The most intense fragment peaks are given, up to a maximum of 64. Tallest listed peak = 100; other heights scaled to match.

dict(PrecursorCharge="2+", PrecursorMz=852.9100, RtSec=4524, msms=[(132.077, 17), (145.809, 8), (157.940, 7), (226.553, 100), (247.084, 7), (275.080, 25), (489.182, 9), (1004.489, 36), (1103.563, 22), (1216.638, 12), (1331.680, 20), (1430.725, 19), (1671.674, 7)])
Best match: NC(+57.02)VDLVSEEELLER
Estimated confidence: 90%
Formula: C70H117N19O28S | Monoisotopic mass: 1703.8036 Da | Explained intensity: 52% | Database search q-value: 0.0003 | Observed mass: 1703.805 Da | Residues the ladder does not order: N1-C2, S7-R14
Annotated peaks:
247.084,a2
275.080,b2
489.182,b4
1004.489,y8
1103.563,y9
1216.638,y10
1331.680,y11
1430.725,y12

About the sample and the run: The sample originates from Fervidobacterium pennivorans DSM 9078. The sample: strain: DSM 9078; genome: CP003260. Enzyme: trypsin. For these measurements the instrument was Orbitrap Exploris 480.